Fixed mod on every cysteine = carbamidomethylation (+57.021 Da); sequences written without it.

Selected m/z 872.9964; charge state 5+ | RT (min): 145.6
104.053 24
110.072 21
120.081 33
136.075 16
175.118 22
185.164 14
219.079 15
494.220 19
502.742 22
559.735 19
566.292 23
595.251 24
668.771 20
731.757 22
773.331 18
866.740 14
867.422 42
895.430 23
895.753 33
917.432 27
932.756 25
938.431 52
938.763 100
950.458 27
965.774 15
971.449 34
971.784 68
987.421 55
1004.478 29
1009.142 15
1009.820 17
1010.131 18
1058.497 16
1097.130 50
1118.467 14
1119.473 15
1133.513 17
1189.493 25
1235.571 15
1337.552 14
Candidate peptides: {"ELHDMFVDMAM[Oxidation]LVESQGEM[Oxidation]IDRIEYNVEHSVDYVER": "highly likely"}
Mods: oxidation on M11 and oxidation on M19 | Precursor error: +0.5 ppm | Share of listed intensity explained: 69% | Cleavages seen: 12 of 35 | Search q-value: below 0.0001 | Organism: Mus musculus | Measured neutral mass: 4359.946 Da | Residues the ladder does not order: E1-F6, V7-D8, E14-V27, S30-D32, Y33-E35
Assignments: immonium M at 104.053; immonium H at 110.072; immonium F at 120.081; immonium Y at 136.075; y1 at 175.118; int(AM[Oxidation]) at 219.079; b8++ at 494.220; y8++ at 502.742; b9++ at 559.735; y4 at 566.292; b10++ at 595.251; b11++ at 668.771; b6 at 773.331; y7 at 867.422; y23+++ at 938.431; y23+++ iso1 at 938.763; y24+++ at 971.449; y24+++ iso1 at 971.784; b8 at 987.421; y8 at 1004.478; y25+++ at 1009.142; b9 at 1118.467; b9 iso1 at 1119.473; y9 at 1133.513; b10 at 1189.493

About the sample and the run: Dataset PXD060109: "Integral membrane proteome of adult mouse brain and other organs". The biological material was derived from Mus musculus. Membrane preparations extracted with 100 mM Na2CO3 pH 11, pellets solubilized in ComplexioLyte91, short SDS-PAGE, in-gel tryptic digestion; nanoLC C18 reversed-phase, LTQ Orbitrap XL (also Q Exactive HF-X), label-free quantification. Experimental condition: genotype: wild type; material: forebrain; extract: integral membrane fraction (carbonate-extracted); time: adult. Proteins were cut into peptides with trypsin.